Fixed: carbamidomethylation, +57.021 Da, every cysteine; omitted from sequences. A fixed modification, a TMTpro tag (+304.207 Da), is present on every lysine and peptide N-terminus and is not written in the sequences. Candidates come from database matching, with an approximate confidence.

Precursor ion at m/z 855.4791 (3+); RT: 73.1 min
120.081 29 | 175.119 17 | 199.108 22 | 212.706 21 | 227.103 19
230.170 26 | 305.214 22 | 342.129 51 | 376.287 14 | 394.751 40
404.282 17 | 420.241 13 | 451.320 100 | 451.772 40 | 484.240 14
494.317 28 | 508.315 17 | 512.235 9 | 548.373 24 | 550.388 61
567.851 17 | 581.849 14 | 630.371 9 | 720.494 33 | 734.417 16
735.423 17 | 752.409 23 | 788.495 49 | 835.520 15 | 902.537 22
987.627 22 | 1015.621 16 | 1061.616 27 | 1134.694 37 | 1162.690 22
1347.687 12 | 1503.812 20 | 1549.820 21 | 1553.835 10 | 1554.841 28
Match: RLVDNIFPEDPEDGLVK, probability 0.99
Modified residues: only the fixed ones; Monoisotopic mass: 2563.4143 Da; Backbone bonds with an ion: 10 of 16; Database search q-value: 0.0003; Observed mass: 2563.415 Da; Order taken from the database: R1-D4, E9-D10, P11-E12, G14-L15
What each peak is: 120.081 = imm F, 199.108 = internal-PE-CO, 227.103 = internal-PE, 305.214 = cleaved tag, 342.129 = internal-PED, 394.751 = b4²⁺, 451.320 = y1, 451.772 = b5²⁺, 508.315 = b6²⁺, 512.235 = internal-PEDGL, 550.388 = y2, 581.849 = b7²⁺, 630.371 = b8²⁺, 720.494 = y4, 752.409 = b10²⁺, 788.495 = b4, 835.520 = y5, 902.537 = b5, 987.627 = a6, 1015.621 = b6, 1061.616 = y7, 1134.694 = a7, 1162.690 = b7, 1503.812 = b10

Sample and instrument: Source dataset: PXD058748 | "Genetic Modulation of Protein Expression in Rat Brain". Organism(s): Rattus norvegicus. Sample details: material: whole brain. Peptides were generated by digestion with trypsin. Acquired on Orbitrap Fusion with HCD.